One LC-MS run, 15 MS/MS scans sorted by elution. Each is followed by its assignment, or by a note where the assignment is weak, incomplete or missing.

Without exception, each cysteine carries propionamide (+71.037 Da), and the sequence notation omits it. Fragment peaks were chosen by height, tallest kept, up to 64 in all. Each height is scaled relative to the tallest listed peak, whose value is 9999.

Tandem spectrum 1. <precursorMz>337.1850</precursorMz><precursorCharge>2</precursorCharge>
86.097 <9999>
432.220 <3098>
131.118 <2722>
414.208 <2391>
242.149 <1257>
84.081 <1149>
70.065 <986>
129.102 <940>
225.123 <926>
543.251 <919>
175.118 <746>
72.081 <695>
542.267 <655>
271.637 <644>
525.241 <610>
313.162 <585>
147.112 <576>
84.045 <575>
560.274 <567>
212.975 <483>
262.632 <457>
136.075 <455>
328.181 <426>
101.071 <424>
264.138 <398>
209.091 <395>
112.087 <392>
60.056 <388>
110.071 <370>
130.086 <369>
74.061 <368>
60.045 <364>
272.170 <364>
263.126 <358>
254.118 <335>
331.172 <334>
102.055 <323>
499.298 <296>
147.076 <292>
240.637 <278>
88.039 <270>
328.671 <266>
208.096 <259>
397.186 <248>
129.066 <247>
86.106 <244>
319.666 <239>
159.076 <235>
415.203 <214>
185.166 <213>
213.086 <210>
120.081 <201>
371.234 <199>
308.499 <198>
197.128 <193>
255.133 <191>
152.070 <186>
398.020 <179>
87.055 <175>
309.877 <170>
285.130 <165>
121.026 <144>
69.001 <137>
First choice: unknown

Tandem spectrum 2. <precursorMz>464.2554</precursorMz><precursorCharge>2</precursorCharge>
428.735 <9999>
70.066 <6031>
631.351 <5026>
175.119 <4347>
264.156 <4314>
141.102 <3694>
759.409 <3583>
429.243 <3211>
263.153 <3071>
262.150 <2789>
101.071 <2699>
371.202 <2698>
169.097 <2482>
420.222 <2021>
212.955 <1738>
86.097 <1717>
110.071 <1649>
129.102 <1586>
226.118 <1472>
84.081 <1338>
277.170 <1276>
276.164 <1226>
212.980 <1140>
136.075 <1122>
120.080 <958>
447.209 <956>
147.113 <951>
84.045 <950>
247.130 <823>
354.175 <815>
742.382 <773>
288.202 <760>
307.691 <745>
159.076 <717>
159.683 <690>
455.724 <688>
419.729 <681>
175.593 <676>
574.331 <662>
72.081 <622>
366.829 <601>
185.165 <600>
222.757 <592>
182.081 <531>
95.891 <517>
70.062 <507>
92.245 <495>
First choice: APQGSQALR
P(correct): 0.90
Other contenders: none in contention
Fragment matches:
70.07	immonium P
84.05	immonium Q-NH3
86.10	immonium L/I
101.07	immonium Q
141.10	a2
169.10	b2
175.12	y1
226.12	int PQ
288.20	y2
354.18	b4
371.20	y7-H2O++
419.73	y8-H2O++
420.22	y8-NH3++
428.74	y8++
574.33	y5
631.35	y6
742.38	y7-NH3
759.41	y7

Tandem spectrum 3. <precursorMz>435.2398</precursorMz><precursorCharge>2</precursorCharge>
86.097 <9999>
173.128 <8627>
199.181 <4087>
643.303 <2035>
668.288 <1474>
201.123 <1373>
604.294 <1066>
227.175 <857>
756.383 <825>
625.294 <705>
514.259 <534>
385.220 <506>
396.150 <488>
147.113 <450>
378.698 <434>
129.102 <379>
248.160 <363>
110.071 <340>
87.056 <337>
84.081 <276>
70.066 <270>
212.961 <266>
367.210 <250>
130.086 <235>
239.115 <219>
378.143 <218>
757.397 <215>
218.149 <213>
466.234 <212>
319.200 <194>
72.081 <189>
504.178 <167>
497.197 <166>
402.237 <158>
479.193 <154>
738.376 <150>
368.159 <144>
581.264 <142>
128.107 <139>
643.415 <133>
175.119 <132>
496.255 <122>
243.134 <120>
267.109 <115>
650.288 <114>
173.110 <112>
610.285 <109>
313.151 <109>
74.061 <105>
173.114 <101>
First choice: LLEEHTK
P(correct): 0.95
Other contenders: none in contention
From protein: B-cell receptor-associated protein (BCAP31, Q5E9F1)
Protein's organism: Bos taurus
Fragment matches:
74.06	immonium T
84.08	immonium K-NH3
86.10	immonium L/I
110.07	immonium H
129.10	y1-H2O
130.09	y1-NH3
147.11	y1
199.18	a2
227.18	b2
239.12	int HT
243.13	int LE
248.16	y2
267.11	int EH
313.15	y5-H2O++
367.21	y3-H2O
368.16	int EHT
378.14	int EEH-H2O
378.70	y6++
385.22	y3
396.15	int EEH
496.26	y4-H2O
497.20	int EEHT
514.26	y4
625.29	y5-H2O
643.30	y5
738.38	y6-H2O
756.38	y6

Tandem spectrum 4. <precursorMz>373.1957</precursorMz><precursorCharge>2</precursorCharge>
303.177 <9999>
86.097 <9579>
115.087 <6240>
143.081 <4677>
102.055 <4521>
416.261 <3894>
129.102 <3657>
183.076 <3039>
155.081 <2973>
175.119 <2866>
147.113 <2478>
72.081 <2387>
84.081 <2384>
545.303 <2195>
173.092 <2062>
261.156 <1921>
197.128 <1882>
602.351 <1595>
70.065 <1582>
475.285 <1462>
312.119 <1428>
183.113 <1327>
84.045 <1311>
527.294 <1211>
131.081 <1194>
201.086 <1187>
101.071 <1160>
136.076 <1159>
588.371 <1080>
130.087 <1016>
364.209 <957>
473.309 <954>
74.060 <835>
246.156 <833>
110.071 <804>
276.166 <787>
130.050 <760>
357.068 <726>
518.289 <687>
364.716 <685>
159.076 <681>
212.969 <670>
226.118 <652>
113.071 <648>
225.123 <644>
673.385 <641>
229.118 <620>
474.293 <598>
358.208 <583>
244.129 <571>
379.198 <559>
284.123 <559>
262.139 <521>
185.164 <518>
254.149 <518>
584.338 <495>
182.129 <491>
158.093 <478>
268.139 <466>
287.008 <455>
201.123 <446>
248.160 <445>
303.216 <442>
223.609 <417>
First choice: EAELGAR
P(correct): 0.90
Other contenders: none in contention
From protein: Polyadenylate-binding protein 1 (PABPC1, P61286)
Protein's organism: Bos taurus
Fragment matches:
84.05	immonium E-H2O
86.10	immonium L/I
102.06	a1
158.09	y1-NH3
173.09	a2
175.12	y1
183.08	b2-H2O
201.09	b2
246.16	y2
303.18	y3
312.12	b3-H2O
416.26	y4
527.29	y5-H2O
545.30	y5

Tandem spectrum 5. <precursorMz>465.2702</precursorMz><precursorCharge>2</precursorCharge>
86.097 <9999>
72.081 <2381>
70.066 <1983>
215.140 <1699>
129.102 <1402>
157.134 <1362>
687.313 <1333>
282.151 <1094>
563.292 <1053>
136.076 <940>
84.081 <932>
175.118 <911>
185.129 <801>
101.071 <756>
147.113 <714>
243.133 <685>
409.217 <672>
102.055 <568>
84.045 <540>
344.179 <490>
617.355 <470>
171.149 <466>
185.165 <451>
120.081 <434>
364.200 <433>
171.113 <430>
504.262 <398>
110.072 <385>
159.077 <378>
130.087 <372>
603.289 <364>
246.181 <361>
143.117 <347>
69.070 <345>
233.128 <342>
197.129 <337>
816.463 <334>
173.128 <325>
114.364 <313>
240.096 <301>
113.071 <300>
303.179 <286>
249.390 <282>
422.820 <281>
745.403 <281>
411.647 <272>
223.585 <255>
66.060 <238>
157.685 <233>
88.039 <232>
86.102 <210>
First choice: unknown

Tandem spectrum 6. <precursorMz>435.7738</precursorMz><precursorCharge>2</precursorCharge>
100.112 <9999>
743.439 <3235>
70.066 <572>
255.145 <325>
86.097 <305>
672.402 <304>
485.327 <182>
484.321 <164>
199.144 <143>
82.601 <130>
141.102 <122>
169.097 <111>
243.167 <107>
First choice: SVSLLPVR
P(correct): 0.55
Other contenders: none in contention
Fragment matches:
70.07	immonium P
86.10	immonium L/I
169.10	b2-H2O
484.32	y4

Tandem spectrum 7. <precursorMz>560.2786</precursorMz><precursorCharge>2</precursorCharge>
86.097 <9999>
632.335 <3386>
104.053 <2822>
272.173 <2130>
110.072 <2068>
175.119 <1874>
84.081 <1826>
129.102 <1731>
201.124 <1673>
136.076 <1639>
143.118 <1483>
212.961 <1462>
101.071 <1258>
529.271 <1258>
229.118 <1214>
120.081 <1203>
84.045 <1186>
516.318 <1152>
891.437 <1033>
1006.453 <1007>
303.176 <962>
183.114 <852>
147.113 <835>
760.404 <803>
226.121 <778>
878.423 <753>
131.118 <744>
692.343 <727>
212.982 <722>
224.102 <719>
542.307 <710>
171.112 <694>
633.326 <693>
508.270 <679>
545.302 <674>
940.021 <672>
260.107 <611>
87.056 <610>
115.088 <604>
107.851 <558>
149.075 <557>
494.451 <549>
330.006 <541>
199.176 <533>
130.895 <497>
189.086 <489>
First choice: LDMQSLEQR
P(correct): 0.95
Other contenders: none in contention
From protein: Sodium/hydrogen exchanger (SLC9A3, F1MU00)
Protein's organism: Bos taurus
Fragment matches:
84.05	immonium E-H2O
86.10	immonium L/I
101.07	immonium Q
104.05	immonium M
175.12	y1
201.12	a2
229.12	b2
260.11	int MQ
303.18	y2
545.30	y4
632.34	y5
760.40	y6
891.44	y7
1006.45	y8

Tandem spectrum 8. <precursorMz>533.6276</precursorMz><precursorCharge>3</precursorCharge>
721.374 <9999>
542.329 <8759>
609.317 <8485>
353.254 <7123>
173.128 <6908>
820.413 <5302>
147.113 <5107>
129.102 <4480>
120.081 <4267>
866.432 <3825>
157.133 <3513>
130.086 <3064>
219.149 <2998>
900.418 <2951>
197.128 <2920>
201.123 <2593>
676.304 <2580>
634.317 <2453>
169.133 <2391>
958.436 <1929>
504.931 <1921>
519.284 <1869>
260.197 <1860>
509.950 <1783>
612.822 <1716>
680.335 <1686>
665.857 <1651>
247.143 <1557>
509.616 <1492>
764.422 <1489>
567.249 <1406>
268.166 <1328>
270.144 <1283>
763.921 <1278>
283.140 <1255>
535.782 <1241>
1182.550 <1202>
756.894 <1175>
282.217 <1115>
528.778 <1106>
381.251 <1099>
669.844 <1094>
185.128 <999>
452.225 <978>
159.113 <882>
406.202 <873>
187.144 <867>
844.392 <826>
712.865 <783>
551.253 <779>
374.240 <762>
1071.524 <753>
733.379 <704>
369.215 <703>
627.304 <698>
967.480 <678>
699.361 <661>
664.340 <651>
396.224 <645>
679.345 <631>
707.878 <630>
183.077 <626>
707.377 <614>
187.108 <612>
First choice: no reliable match
A peptide near this m/z would explain some peaks: VFSVDISGSR/2 at m/z 533.78, with b2 247.14, y4 406.20, y5 519.28, y6 634.32, y7 733.38, y8 820.41, y9 967.48

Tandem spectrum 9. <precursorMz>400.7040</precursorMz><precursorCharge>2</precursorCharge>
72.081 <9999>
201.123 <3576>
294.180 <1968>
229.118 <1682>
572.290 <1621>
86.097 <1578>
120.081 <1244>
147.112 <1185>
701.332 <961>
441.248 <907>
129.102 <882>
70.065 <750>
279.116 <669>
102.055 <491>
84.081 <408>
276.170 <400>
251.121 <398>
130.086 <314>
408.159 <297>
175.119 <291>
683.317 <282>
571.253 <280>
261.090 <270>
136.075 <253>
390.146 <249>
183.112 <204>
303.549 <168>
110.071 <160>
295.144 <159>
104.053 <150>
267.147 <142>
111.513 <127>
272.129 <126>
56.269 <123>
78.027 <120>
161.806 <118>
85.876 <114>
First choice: not identified

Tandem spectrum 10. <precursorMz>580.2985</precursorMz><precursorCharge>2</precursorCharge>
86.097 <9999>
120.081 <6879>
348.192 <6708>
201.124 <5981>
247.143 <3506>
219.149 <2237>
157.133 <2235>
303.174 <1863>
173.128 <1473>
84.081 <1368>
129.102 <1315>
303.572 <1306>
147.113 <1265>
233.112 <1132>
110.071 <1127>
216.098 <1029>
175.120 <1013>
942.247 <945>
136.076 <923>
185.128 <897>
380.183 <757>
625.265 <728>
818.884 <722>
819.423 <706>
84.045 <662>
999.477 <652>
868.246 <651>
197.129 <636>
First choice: unknown

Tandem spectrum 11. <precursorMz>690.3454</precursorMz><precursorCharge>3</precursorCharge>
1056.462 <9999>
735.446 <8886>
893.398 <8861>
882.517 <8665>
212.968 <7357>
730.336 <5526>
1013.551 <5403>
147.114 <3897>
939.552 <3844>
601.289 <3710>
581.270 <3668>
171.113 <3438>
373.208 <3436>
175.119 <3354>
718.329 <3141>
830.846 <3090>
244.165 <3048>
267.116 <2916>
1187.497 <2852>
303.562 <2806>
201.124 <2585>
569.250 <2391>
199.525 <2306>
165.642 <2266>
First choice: unassigned

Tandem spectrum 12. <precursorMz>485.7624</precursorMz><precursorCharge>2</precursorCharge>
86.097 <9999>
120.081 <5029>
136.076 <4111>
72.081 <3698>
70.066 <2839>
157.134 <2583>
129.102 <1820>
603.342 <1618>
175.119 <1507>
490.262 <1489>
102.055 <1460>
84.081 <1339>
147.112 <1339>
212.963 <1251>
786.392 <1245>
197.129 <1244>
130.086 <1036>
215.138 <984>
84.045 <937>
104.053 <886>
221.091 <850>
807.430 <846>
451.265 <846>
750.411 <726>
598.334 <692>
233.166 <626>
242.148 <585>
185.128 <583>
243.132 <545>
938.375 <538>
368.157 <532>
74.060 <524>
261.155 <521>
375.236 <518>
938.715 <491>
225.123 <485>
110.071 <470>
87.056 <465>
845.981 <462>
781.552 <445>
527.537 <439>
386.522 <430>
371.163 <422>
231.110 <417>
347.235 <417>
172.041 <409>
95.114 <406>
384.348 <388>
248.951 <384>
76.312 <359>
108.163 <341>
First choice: unknown

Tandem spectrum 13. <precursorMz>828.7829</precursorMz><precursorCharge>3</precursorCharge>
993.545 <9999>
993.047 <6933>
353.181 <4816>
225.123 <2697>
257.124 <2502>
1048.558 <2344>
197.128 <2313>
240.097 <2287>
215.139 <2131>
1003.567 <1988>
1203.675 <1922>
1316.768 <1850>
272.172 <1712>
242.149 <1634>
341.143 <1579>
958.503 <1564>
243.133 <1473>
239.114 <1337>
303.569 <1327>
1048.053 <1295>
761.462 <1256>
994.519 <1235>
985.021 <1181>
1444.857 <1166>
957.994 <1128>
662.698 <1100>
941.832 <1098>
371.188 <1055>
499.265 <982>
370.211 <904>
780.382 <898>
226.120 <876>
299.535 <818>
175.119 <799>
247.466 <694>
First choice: no confident match

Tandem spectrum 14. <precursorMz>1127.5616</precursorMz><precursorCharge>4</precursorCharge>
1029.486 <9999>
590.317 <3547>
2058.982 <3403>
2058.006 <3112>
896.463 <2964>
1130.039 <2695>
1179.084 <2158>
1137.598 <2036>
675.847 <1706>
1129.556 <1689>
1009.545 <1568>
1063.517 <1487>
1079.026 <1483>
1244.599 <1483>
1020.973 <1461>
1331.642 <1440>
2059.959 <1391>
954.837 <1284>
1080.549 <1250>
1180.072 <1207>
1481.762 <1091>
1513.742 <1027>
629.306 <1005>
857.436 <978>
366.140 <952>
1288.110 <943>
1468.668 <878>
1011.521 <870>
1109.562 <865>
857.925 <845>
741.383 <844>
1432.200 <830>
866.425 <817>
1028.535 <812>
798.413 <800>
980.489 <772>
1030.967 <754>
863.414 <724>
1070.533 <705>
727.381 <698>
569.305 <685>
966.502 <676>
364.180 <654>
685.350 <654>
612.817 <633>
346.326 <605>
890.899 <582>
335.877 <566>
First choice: unassigned

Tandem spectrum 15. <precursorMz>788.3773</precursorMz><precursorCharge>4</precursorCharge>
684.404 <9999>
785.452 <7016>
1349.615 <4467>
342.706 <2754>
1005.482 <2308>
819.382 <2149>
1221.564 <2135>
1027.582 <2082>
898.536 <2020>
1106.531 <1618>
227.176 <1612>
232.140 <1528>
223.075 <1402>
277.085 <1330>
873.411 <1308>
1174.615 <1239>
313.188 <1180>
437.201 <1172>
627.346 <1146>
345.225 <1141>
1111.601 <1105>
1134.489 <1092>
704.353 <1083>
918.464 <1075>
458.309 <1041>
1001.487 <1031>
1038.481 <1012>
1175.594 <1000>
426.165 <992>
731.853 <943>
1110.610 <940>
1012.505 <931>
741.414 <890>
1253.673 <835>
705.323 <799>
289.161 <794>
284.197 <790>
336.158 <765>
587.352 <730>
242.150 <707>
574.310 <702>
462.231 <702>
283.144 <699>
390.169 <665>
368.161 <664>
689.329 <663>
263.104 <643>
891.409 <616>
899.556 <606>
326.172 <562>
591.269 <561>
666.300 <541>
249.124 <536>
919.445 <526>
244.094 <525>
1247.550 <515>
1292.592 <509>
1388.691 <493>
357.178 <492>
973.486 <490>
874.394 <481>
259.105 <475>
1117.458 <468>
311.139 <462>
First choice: not identified

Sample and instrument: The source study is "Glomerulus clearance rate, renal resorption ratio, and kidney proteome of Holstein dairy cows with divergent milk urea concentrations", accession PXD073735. Species sampled: Bos taurus. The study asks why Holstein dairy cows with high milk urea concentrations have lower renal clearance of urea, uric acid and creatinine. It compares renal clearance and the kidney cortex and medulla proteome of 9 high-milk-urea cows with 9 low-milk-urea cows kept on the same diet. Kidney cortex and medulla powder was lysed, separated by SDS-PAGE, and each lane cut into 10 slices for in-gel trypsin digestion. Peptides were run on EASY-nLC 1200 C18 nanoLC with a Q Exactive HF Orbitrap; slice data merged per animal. Sample details: strain: German Holstein; material: kidney cortex and medulla; medium: total mixed ration, 15% crude protein. The peptides result from digestion with trypsin. Note that the instrument was Q Exactive HF.